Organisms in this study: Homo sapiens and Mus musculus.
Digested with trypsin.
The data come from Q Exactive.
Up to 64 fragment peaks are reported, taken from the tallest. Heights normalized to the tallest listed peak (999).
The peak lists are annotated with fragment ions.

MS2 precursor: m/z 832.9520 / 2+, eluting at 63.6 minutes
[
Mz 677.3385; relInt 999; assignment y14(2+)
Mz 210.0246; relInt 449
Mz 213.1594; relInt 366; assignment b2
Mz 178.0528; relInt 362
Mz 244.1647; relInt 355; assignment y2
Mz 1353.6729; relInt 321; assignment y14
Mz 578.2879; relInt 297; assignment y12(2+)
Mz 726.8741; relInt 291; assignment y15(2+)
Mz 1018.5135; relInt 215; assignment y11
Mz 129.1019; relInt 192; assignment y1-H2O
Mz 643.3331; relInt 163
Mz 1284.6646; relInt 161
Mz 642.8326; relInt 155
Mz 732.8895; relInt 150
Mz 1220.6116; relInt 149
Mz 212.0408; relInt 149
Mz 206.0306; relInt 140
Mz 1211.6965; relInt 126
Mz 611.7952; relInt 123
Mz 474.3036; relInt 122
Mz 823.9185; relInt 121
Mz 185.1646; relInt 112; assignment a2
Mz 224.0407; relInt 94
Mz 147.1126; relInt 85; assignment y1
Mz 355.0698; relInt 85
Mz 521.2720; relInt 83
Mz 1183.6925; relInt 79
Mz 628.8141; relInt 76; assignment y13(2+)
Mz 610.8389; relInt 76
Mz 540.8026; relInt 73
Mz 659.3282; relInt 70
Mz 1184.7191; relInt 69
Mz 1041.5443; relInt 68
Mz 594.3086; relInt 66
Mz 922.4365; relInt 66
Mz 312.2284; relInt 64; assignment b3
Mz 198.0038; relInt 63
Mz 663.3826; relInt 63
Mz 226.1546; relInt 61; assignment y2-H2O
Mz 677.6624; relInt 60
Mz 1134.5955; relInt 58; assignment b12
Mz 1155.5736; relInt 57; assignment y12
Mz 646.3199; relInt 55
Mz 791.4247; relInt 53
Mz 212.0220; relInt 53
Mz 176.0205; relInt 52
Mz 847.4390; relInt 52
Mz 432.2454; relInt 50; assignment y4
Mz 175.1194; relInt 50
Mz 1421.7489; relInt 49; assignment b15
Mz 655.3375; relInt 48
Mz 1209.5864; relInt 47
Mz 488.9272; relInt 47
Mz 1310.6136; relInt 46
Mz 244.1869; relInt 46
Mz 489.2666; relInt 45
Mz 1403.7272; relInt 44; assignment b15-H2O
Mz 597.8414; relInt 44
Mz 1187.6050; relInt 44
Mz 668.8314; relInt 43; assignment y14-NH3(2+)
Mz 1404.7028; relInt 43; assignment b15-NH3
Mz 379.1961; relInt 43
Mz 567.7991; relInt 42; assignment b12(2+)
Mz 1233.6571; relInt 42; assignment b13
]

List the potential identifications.
LVVPTHGNSSAAVSTPK (0.99)

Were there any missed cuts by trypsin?
Zero.

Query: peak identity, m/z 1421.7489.
The ion observed at m/z 1421.7489 is b15. It represents the first 15 residues (LVVPTHGNSSAAVST), charge 1+.